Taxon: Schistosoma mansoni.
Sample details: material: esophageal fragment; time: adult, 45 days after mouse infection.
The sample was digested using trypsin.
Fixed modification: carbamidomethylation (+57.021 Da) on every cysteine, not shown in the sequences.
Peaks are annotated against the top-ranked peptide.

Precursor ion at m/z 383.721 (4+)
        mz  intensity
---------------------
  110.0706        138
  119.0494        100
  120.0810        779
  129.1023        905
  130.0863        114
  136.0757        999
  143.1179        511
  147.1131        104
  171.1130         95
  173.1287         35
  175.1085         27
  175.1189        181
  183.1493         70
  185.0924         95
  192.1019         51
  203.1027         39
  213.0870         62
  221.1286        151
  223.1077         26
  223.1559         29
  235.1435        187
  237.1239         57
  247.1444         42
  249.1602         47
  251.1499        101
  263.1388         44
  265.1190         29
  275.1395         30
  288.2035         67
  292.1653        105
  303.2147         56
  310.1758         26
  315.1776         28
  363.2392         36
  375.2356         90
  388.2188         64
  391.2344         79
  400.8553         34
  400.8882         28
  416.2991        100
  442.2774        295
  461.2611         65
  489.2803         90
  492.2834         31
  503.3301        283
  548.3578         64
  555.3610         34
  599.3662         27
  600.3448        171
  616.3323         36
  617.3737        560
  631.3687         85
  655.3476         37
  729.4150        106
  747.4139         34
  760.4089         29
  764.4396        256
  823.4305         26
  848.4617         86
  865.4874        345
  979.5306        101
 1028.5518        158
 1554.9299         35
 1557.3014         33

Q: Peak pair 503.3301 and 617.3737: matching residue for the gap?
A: The gap comes to 114.0436. The residue that fits is asparagine (N), residue mass 114.0429.

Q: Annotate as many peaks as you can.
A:
y1 +K	147.1131
y2 +R	303.2147
y3 +I	416.2991
y4 +S	503.3301
y5 +N	617.3737
y6 +F	764.4396
y7 +T	865.4874
y8 +Y	1028.5518
y1-H2O	129.1023
y1-NH3	130.0863
y5-H2O	599.3662
y5-NH3	600.3448
y6-NH3	747.4139
y7-NH3	848.4617
b3-NH3	388.2188
a2	249.1602
int. VY-CO	235.1435
int. YT-CO	237.1239
int. VY	263.1388
int. YT	265.1190
int. YK	292.1653
int. YKV	391.2344
int. KVYT	492.2834
F immonium	120.0810
Y immonium	136.0757

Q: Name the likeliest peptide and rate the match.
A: LYKVYTFNSIRK
Confidence in the match: very strong, 99%

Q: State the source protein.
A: Calcium-transporting ATPase (A0A5K4F3X6), residues 559 to 570 (other genes whose proteins hold it: 2).